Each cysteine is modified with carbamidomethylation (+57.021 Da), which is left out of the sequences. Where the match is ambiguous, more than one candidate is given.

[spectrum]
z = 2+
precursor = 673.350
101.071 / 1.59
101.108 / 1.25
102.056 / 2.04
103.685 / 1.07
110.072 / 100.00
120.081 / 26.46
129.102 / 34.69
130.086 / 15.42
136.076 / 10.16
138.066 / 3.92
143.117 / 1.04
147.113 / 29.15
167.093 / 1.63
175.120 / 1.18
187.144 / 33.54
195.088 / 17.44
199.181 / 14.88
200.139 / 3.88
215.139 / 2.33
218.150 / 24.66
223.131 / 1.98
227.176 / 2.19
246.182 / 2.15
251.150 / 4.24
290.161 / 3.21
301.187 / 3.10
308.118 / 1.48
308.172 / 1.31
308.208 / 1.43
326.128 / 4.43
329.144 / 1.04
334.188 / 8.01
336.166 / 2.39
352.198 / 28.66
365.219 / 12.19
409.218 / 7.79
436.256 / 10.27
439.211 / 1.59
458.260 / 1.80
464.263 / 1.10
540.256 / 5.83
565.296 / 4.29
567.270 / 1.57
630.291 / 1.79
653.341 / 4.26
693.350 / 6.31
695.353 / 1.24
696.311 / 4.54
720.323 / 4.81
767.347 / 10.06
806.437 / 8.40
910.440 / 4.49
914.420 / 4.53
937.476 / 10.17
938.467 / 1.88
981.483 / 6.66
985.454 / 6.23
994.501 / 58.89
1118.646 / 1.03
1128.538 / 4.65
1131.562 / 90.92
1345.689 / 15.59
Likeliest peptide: TLHGMLQEAFAK - confident
PTMs: none | Theoretical neutral mass: 1344.6860 Da | Intensity explained: 87% | Bonds covered: 10 of 11
Annotation:
  110.072 imm H
  1131.562 y10
  994.501 y9
  129.102 y1-H2O
  187.144 a2
  147.113 y1
  352.198 b3
  120.081 imm F
  218.150 y2
  195.088 internal-HG
  1345.689 precursor
  130.086 y1-NH3
  365.219 y3
  436.256 y4
  937.476 y8
  806.437 y7
  334.188 b3-H2O
  409.218 b4
  981.483 b9
  693.350 y6
  540.256 b5
  1128.538 b10
  910.440 b8
  326.128 internal-HGM
  565.296 y5
  653.341 b6
  251.150 internal-LH
  200.139 y2-H2O
  215.139 b2
  102.056 imm E
  167.093 internal-HG-CO
  439.211 internal-LHGM
  101.071 imm Q
  308.172 internal-LHG
  101.108 imm K
  329.144 internal-QEA

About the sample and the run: Material from Nitrososphaera viennensis EN76 was analysed. Recorded for this sample: strain: EN76; material: cells; treatment: copper limitation (TETA chelator); time: 13 days; extract: TRIzol protein extract. Peptides were produced with trypsin as the protease. Instrument for these spectra: Q Exactive Plus. Fragments with a clear isotope pattern were recalculated as singly charged ions.